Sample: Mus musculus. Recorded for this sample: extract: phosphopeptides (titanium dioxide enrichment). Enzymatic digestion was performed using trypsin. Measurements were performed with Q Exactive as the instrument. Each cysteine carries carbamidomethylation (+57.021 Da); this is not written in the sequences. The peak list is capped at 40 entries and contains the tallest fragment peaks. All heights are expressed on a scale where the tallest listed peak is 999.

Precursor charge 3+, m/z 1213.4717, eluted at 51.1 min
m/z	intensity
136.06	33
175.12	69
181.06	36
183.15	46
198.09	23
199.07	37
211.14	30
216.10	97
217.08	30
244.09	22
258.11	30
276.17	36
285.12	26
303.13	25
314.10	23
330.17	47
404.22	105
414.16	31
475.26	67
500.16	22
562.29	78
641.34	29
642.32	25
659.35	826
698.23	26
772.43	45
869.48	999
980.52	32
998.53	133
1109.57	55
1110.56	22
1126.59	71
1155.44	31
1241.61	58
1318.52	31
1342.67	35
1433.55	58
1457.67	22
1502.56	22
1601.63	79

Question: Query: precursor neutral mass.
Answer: Neutral mass: 3637.393 Da; formula: (m/z − 1.00728) × 3.

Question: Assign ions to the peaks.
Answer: 175.12 y1 | 276.17 y2 | 404.22 y4 | 475.26 y5 | 562.29 y6 | 659.35 y7 | 330.17 y7++ | 772.43 y8 | 869.48 y9 | 998.53 y10 | 1126.59 y11 | 1241.61 y12 | 1342.67 y13 | 216.10 b2 | 303.13 b3 | 1155.44 b10 | 1318.52 b11 | 1433.55 b12 | 641.34 y7-H2O | 642.32 y7-NH3 | 980.52 y10-H2O | 1109.57 y11-NH3 | 198.09 b2-H2O | 199.07 b2-NH3 | 285.12 b3-H2O | 414.16 b4-H2O | 1502.56 b13-H3PO4 | 1601.63 b14-H3PO4 | 183.15 int(PL-CO) | 211.14 int(PL) | 217.08 int(SE) | 244.09 int(DQ) | 258.11 int(QE)

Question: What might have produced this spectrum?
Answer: SQSELDDQHDYDS[Phospho]VAS[Phospho]DEDTDQEPLPSAGATR - secure, 98%

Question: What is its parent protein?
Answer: ARF GTPase-activating protein GIT1 (Git1, Q68FF6), residues 382 to 413.